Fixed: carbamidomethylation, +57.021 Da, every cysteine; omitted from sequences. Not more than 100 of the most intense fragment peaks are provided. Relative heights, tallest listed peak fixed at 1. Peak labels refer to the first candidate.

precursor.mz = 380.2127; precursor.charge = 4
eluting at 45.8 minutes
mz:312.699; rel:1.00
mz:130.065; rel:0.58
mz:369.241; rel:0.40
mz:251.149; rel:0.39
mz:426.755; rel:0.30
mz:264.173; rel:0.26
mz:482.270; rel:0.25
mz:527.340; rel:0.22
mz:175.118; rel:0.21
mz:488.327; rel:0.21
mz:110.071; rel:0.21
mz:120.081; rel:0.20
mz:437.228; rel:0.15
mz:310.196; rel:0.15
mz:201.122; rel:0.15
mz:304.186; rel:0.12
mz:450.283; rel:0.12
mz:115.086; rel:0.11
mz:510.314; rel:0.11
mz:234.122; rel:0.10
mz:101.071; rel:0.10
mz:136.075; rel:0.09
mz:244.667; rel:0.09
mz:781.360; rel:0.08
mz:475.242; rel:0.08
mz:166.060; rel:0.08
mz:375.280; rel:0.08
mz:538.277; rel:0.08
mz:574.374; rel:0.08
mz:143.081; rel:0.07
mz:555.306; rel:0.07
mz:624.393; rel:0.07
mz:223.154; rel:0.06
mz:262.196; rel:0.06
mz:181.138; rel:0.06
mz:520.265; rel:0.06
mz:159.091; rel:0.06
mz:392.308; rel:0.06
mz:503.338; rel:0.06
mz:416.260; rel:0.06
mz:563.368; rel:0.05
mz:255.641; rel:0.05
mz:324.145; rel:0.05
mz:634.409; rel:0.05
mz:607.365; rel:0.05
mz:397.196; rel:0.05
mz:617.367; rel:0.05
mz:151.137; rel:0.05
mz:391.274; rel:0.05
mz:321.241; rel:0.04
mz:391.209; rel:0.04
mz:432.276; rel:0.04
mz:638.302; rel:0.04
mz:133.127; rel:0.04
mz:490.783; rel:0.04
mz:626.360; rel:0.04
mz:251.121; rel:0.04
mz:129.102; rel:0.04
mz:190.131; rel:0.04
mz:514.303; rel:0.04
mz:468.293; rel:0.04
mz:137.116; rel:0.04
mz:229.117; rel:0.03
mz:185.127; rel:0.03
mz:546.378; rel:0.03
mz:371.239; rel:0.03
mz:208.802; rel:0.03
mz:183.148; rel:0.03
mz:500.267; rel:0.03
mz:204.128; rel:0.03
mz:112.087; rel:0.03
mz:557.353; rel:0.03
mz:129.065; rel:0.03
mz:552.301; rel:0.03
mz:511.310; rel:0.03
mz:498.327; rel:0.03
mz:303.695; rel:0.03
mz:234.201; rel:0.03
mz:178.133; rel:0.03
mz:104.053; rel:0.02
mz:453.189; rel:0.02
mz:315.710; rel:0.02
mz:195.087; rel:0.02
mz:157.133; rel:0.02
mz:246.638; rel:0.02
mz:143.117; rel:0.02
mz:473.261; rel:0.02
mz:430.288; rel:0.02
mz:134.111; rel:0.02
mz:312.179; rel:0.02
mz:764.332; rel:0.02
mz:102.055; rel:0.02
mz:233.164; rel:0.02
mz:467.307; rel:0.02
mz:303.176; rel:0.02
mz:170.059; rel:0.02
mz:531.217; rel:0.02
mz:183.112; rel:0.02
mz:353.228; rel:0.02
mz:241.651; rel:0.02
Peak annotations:
- y5^2+, 312.699
- y6^2+, 369.241
- b2, 251.149
- y7^2+, 426.755
- y4^2+, 264.173
- y8-NH3^2+, 482.270
- y4, 527.340
- y1, 175.118
- H immonium, 110.071
- b3, 437.228
- internal DL-CO, 201.122
- y5-NH3^2+, 304.186
- internal PPVR, 450.283
- y4-NH3, 510.314
- Q immonium, 101.071
- b6, 781.360
- b4, 538.277
- y5, 624.393
- a2, 223.154
- b4-H2O, 520.265
- W immonium, 159.091
- internal HW, 324.145
- y5-NH3, 607.365
- y8^2+, 490.783
- internal DL, 229.117
- y5^3+, 208.802
- R-NH3 immonium, 112.087
- y3, 430.288
- b6-NH3, 764.332
- internal WTQD, 531.217
- internal PVR, 353.228
ID: LHWTQDLPPVRR
Confidence: firm, 99%
Could also be: none
Calculated mass: 1516.8263 Da | Order not fixed by the main ion series: L1-H2, V10-R11

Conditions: The sample was taken from Homo sapiens. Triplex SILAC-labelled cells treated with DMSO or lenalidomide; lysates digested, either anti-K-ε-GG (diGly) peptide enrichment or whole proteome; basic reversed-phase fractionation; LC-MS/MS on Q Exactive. Conditions of this sample: extract: whole proteome; method: triplex SILAC (light/medium/heavy), basic reversed-phase fractionation, Q Exactive; silac mix: light lenalidomide 1 uM, medium lenalidomide 10 uM, heavy DMSO; fraction: 13. Digest: trypsin. The fragmentation method was HCD.